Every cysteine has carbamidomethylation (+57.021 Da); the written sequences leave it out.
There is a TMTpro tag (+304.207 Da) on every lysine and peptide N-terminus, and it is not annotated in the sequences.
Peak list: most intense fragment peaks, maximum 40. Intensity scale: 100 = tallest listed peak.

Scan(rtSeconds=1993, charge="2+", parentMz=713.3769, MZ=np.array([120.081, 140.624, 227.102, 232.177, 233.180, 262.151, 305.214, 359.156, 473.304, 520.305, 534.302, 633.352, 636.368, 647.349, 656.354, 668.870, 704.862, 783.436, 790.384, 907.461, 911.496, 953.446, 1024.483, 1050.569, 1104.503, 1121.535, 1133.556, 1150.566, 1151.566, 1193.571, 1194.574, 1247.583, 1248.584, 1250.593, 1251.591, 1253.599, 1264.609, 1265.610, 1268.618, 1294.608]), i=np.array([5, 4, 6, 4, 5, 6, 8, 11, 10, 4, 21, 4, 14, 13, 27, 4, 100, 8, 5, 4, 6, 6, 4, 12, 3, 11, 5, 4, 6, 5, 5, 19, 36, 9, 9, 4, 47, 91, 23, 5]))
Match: PAYFQRPEN
Estimated probability: 99%
Chemical formula: C59[13C]7H97N15[15N]2O18
Monoisotopic mass: 1424.7373 Da
Precursor mass error: +1.4 ppm
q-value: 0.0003
Protein: Eukaryotic translation initiation factor 3 subunit A (Eif3a, P23116)
Location: 2-10
Species: Mus musculus
Cleavage: one end was not made by the enzyme
Residues the ladder does not order: P7-E8
Marked peaks: 120.08 = immonium F, 305.21 = whole tag, 359.16 = y3+, 473.30 = b2+, 534.30 = b6++, 636.37 = b3+, 647.35 = b8++, 704.86 = p-NH3++, 783.44 = b4+, 790.38 = y6+, 911.50 = b5+, 953.45 = y7+, 1024.48 = y8+, 1050.57 = b6-NH3+

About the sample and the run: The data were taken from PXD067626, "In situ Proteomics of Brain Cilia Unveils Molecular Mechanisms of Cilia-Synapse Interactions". The biological material was derived from Mus musculus. Digestion of the proteins employed trypsin. Ions fragmented via HCD.